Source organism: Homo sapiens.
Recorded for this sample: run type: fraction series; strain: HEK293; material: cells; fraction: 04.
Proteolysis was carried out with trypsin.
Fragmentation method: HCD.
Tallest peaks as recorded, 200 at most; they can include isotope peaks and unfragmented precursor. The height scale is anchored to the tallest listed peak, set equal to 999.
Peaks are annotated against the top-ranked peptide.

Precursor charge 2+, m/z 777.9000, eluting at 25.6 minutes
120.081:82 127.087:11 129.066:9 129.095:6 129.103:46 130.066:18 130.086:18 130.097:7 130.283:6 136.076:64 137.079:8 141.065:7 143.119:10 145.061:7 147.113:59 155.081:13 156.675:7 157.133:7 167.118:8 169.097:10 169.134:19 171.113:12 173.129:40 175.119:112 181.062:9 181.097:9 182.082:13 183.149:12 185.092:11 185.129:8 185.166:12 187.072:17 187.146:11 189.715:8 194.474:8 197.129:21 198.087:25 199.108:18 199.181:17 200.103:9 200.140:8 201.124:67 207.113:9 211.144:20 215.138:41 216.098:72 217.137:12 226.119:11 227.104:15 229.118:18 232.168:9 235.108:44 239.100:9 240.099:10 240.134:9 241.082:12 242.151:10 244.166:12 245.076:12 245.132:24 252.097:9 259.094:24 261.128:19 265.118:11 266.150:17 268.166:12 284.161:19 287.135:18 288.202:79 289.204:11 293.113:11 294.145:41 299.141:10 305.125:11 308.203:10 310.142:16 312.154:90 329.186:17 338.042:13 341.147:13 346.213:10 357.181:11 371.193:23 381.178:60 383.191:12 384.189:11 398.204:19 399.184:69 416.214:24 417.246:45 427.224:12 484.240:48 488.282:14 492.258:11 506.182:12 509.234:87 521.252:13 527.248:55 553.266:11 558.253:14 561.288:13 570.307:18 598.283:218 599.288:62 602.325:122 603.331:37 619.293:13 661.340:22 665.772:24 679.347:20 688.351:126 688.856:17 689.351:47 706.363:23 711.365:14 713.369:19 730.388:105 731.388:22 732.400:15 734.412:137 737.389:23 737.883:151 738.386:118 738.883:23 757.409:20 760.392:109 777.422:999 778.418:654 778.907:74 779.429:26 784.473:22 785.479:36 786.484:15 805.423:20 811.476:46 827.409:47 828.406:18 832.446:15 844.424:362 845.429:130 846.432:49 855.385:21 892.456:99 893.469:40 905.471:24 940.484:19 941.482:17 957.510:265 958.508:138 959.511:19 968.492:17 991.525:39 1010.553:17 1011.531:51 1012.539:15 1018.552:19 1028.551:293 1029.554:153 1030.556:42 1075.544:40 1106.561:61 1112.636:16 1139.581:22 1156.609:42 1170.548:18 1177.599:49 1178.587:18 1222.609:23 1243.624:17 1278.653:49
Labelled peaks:
ion	m/z
AL-CO internal	157.133
SL-CO internal	173.129
y1	175.119
b2-H2O	181.062
AL internal	185.129
SQ-H2O internal	198.087
QA internal	200.103
SL internal	201.124
SQ internal	216.098
a3	284.161
SQA internal	287.135
y2	288.202
y2 M+1	289.204
b3-H2O	294.145
b3	312.154
a4	371.193
b4-H2O	381.178
b4	399.184
SLSQ internal	416.214
y3	417.246
y4	488.282
b5-H2O	509.234
b5	527.248
b6	598.283
b6 M+1	599.288
y5	602.325
y5 M+1	603.331
b7	711.365
y6-NH3	713.369
y6	730.388
y6 M+1	731.388
y7-NH3	827.409
y7-NH3 M+1	828.406
y7	844.424
y7 M+1	845.429
y7 M+2	846.432
y8-NH3	940.484
y8-NH3 M+1	941.482
y8	957.510
y8 M+1	958.508
y8 M+2	959.511
y9-H2O	1010.553
y9-NH3	1011.531
y9-NH3 M+1	1012.539
y9	1028.551
y9 M+1	1029.554
y9 M+2	1030.556
y10-NH3	1139.581
y10	1156.609
y11	1243.624
Best match: [Gln->pyro-Glu]-QSLSQALNQNAELR (confidence 0.99)
PTMs: cyclisation to pyroglutamate on the N-terminus
Elemental formula: C64H107N21O24
Theoretical neutral mass: 1553.7798 Da
Precursor error: +3.6 ppm
Intensity explained: 42%
Cleavages seen: 11 of 13
Neutral mass: 1553.785 Da